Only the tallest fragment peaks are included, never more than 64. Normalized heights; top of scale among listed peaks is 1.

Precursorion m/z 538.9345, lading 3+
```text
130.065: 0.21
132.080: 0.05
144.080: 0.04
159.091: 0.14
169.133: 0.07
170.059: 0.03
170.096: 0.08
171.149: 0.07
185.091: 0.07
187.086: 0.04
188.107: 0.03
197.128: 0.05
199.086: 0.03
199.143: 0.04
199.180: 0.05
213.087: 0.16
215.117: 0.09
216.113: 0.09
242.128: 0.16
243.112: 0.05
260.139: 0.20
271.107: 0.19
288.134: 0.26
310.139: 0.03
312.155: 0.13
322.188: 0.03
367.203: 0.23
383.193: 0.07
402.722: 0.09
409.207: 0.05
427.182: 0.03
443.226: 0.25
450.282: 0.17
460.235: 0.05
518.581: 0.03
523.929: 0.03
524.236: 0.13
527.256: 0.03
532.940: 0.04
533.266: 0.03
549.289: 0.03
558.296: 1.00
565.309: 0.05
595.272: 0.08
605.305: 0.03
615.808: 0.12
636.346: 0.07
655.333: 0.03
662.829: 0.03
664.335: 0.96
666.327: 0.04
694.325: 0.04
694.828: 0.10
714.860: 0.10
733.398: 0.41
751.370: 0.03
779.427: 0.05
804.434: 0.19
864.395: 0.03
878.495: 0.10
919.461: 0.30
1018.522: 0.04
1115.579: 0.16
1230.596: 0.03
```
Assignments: 450.282 = y3 +FRK | 565.309 = y4 +D | 636.346 = y5 +A | 733.398 = y6 +P | 367.203 = y6^2+ | 804.434 = y7 +A | 402.722 = y7^2+ | 919.461 = y8 +D | 460.235 = y8^2+ | 1018.522 = y9 +V | 1115.579 = y10 +P | 558.296 = y10^2+ | 615.808 = y11^2+ +D | 664.335 = y12^2+ +P | 443.226 = y12^3+ | 714.860 = y13^2+ +T | 288.134 = b2 +WT | 549.289 = y10-H2O^2+ | 655.333 = y12-H2O^2+ | 864.395 = b8-H2O | 260.139 = a2 | 169.133 = int PV-CO | 185.091 = int PD-CO | 197.128 = int PV | 213.087 = int PD | 310.139 = int PDP | 312.155 = int DPV | 383.193 = int PVDA | 409.207 = int PDPV | 427.182 = int DPVD | 524.236 = int PDPVD | 595.272 = int PDPVDA | 159.091 = immonium W
Peptide call: WTPDPVDAPADFRK
ID confidence: near certain
Elemental formula: C74H107N19O22; Theoretical neutral mass: 1613.7838 Da; Precursor mass error: -1.3 ppm; Neutral mass: 1613.782 Da; Residues whose order the peaks leave open: F12-K14

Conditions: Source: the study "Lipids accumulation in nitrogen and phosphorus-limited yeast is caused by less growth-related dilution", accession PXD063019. Species in the dataset: Yarrowia lipolytica and Rhodotorula toruloides. Digested with trypsin. Precursors were fragmented using HCD.